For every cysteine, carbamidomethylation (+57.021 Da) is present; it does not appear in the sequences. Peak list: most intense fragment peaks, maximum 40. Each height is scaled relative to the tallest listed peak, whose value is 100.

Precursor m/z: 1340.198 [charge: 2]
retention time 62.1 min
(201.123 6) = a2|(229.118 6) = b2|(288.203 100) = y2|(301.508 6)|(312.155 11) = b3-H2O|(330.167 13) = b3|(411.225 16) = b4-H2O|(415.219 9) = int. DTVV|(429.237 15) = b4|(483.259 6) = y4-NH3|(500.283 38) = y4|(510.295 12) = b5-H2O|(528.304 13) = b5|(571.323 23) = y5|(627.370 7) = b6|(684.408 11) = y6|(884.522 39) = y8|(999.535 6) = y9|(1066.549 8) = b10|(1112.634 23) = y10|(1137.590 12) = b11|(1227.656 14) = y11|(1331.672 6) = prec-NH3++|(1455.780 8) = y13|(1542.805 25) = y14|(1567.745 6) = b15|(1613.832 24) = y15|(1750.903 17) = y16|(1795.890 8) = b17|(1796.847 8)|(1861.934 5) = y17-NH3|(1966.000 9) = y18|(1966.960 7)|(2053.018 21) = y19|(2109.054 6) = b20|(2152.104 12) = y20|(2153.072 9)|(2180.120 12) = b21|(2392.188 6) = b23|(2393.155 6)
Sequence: LDTVVVSSQHASDIDLDSLLAPDIR
Assignment confidence: very strong, 99%
Mods: none
Formula: C115H191N31O42
Cleavages seen: 18 of 24
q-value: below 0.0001
Neutral mass: 2678.381 Da
Order not fixed by the main ion series: L1-D2, S8-Q9, D13-I14, S18-L19, P22-D23, I24-R25

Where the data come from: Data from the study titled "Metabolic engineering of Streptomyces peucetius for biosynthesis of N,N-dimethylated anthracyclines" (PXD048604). The sample analysed here came from Streptomyces peucetius subsp. caesius. Enzymatic digestion was performed using trypsin. MS instrument: Q Exactive HF | fragmentation: HCD.